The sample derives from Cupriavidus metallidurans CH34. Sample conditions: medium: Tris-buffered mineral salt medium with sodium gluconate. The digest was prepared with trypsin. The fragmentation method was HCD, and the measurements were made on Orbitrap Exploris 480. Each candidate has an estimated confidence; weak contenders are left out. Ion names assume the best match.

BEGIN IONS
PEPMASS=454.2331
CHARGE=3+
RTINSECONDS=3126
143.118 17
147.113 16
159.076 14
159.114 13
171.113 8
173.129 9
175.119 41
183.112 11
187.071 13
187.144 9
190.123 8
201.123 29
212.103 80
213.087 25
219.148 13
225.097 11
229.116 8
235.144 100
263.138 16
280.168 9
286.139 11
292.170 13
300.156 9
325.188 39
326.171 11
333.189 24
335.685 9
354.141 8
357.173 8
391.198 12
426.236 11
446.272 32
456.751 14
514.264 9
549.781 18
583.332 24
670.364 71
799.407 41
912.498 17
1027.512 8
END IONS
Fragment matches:
175.119  y1
333.189  y3
446.272  y4
583.332  y5
292.170  y5++
670.364  y6
335.685  y6++
799.407  y7
912.498  y8
456.751  y8++
1027.512  y9
514.264  y9++
549.781  y10++
263.138  b2
391.198  y7-H2O++
235.144  a2
143.118  internal-VA-CO
159.076  internal-GT
171.113  internal-VA
187.071  internal-AD
225.097  internal-SH
286.139  internal-VAD
300.156  internal-ADL
354.141  internal-ESH
Best hit: YVADLESHLGTR
Confidence: 0.99
Monoisotopic mass: 1359.6783 Da
Precursor error: -0.6 ppm
Matched intensity: 64%
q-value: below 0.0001
Source protein: Transcriptional regulator, LysR family (Rmet_3570, Q1LHD4)
Location: 36-47
Species: Cupriavidus metallidurans
Residues the ladder does not order: Y1-V2, G10-T11